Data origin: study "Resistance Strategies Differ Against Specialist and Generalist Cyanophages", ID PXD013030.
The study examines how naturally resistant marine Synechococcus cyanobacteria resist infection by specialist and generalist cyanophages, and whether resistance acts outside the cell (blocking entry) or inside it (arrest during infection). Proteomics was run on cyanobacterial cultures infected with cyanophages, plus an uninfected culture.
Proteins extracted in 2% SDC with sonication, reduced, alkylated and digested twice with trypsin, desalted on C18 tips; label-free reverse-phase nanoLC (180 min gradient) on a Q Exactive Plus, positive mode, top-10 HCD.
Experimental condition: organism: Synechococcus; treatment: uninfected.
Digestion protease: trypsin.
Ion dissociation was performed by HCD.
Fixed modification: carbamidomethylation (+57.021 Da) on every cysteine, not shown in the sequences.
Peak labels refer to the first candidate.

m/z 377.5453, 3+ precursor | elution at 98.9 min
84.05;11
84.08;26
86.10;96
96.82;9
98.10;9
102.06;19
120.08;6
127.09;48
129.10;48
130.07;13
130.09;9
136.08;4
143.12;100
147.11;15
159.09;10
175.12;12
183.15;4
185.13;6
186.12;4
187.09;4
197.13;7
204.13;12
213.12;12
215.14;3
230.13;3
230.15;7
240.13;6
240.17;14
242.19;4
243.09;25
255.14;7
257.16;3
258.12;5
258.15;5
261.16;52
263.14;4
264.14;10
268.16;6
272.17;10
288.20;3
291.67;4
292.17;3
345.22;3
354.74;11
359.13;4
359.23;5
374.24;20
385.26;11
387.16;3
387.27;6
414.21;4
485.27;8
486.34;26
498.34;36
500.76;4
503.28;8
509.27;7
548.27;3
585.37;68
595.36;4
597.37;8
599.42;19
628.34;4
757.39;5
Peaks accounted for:
* 147.11 = y1
* 204.13 = y2
* 261.16 = y3
* 374.24 = y4
* 503.28 = y5
* 509.27 = y9++
* 242.19 = b2
* 628.34 = b5
* 757.39 = b6
* 129.10 = y1-H2O
* 130.09 = y1-NH3
* 186.12 = y2-H2O
* 485.27 = y5-H2O
* 387.16 = internal AWE
* 84.05 = imm(E-H2O)
* 84.08 = imm(K-NH3)
* 86.10 = imm(L/I)
* 102.06 = imm(E)
* 159.09 = imm(W)
Sequence: LKAWEEIGGK, probability 99%
Calculated mass: 1129.6132 Da | Precursor mass error: +0.8 ppm | Intensity explained: 39% | Bonds covered: 7 of 9 | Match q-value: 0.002 | Observed mass: 1129.614 Da | Order taken from the database: A3-E5